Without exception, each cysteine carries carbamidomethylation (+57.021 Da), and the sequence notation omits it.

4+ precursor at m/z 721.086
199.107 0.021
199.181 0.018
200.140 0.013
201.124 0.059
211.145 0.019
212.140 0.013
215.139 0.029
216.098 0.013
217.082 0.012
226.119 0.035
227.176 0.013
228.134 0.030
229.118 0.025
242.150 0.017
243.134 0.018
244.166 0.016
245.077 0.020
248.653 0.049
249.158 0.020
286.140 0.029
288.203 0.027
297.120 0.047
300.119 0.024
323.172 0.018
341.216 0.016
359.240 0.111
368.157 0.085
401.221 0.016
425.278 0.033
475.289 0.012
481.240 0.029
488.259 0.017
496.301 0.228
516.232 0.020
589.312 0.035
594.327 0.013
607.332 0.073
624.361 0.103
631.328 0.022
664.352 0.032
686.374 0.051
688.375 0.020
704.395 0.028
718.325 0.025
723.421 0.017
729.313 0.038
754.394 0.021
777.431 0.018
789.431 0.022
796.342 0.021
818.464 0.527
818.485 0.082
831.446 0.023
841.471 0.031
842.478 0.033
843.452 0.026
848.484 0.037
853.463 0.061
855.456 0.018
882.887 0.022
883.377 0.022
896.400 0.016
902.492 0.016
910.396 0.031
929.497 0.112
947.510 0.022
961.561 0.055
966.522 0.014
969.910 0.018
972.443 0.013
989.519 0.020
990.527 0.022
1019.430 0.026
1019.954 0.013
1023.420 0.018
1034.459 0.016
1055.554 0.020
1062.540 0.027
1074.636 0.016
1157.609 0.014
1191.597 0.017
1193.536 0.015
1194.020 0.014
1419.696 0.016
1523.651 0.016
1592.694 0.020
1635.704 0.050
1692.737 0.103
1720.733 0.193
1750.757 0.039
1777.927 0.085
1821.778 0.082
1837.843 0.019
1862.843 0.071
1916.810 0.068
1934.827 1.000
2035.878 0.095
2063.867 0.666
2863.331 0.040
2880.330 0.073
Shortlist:
- AADIS(+79.97)QWAGPLCLQEVDEPPQHALR	likely, 70%
Neutral mass: 2880.315 Da
Fragment matches:
internal-DI-CO	201.12
internal-PL	211.15
internal-DE-CO	217.08
internal-PQ	226.12
internal-DI	229.12
internal-LQ	242.15
internal-DE	245.08
y4++	248.65
y2	288.20
internal-PPQ	323.17
y3	359.24
y7-NH3++	401.22
y4	496.30
y5-NH3	607.33
y5	624.36
y6-NH3	704.40
y7	818.46
y8-H2O	929.50
y8	947.51
y9	1062.54
a15	1692.74
b15	1720.73
b17-H2O	1916.81
b17	1934.83
a18	2035.88
b18	2063.87

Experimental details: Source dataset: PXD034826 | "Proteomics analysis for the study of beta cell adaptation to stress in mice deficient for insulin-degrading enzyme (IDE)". Species of origin: Mus musculus. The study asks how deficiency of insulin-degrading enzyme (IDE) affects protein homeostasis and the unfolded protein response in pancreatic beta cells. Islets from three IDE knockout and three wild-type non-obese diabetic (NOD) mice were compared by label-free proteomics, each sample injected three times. Proteins were digested with trypsin. The mass spectrometer was timsTOF. Fragment m/z values are singly charged equivalents where a charge could be assigned, and as recorded otherwise.